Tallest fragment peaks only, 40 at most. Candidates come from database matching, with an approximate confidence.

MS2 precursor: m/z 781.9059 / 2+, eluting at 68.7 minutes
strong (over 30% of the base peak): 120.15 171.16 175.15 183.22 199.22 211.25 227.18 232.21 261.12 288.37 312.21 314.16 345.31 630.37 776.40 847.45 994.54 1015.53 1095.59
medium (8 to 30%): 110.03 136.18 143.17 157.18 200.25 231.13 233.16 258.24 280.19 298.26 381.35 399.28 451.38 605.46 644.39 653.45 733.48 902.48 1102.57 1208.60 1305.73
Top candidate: VASPLTFATEEEIR
Certainty: almost certain, 99%
Bond coverage: 9 of 13
Observed mass: 1561.797 Da
Order taken from the database: V1-A2, T9-E12
Peak assignments:
imm. F	120.15
a2+	143.17
y1-H2O+	157.18
b2+	171.16
y1+	175.15
b3+	258.24
y2+	288.37
y3-H2O+	399.28
y11-H2O++	644.39
y11++	653.45
y6+	776.40
y7+	847.45
y8+	994.54
y9+	1095.59
y10+	1208.60
y11+	1305.73

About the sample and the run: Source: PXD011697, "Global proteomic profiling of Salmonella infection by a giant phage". Species sampled: Salmonella phage SPN3US. Sample conditions: material: cells; medium: M9CA medium with glucose. Digest: trypsin. Run on Orbitrap Fusion Lumos. The fragment scans are low resolution (about ±0.5 m/z).